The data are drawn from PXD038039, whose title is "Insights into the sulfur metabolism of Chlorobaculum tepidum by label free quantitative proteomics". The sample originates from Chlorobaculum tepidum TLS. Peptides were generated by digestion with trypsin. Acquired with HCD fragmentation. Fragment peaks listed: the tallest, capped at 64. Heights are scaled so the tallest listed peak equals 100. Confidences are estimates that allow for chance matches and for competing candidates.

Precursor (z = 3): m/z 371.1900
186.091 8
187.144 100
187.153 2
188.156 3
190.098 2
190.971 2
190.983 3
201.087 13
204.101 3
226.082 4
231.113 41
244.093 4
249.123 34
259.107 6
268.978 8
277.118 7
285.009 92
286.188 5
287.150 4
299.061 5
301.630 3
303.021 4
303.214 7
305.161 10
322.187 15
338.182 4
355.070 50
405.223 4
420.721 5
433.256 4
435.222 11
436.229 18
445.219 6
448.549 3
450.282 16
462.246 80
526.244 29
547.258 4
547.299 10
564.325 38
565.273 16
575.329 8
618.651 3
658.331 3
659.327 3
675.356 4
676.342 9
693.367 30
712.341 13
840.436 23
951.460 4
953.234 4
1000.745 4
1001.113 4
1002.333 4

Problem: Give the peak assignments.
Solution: y2 (303.214) | y3 (450.282) | y4 (564.325) | y5 (693.367) | y6 (840.436) | y6^2 (420.721) | y2-NH3 (286.188) | y3-NH3 (433.256) | y4-NH3 (547.299) | y5-H2O (675.356) | y5-NH3 (676.342) | y5-H2O^2 (338.182) | y7-H2O (951.460)

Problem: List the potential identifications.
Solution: AAEFENFRK
Confidence: near certain, 99%
Alternatives: nothing close

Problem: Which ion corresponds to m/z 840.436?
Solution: The peak at m/z 840.436 comes from y6, that is, the last 6 residues (FENFRK), charge 1+.

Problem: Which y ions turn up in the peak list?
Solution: y2, y3, y4, y5 and y6.

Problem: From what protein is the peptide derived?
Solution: Protein GrpE (grpE, Q8KCD7), residues 63 to 71.